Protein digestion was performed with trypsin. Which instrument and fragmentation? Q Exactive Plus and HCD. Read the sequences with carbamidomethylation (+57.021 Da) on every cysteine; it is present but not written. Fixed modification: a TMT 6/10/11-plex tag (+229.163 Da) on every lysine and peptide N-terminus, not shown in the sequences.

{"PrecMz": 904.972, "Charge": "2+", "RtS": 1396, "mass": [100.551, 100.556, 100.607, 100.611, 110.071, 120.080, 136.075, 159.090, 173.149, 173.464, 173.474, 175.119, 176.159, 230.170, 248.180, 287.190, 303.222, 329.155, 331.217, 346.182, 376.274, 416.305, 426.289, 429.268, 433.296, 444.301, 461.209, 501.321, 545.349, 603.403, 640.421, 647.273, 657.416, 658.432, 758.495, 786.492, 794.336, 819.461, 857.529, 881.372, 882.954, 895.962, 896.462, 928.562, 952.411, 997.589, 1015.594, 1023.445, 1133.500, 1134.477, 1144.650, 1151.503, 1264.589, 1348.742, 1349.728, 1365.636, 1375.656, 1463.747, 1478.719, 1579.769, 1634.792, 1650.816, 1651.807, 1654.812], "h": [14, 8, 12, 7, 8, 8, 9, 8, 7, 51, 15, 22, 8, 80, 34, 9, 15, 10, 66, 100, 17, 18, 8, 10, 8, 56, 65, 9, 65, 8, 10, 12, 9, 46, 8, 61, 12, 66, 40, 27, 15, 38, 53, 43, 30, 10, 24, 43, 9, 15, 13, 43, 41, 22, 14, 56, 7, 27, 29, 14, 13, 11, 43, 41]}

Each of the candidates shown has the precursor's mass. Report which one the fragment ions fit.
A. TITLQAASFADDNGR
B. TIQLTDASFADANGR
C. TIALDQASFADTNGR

The answer is A. Count of matched b and y ions: 21 for A, 10 for B and 8 for C.

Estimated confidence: very high, 99%
Marked peaks: 175.119 (y1); 346.182 (y3); 461.209 (y4); 647.273 (y6); 794.336 (y7); 881.372 (y8); 952.411 (y9); 1023.445 (y10); 1151.503 (y11); 1264.589 (y12); 1365.636 (y13); 1478.719 (y14); 331.217 (b1); 444.301 (b2); 545.349 (b3); 658.432 (b4); 786.492 (b5); 857.529 (b6); 928.562 (b7); 1015.594 (b8); 1463.747 (b12); 329.155 (y3-NH3); 1133.500 (y11-H2O); 1134.477 (y11-NH3); 426.289 (b2-H2O); 640.421 (b4-H2O); 997.589 (b8-H2O); 1144.650 (b9-H2O); 303.222 (a1); 416.305 (a2); 758.495 (a5); 895.962 (parent-H2O(2+)); 896.462 (parent-NH3(2+)); 120.080 (imm F); 230.170 (cleaved tag)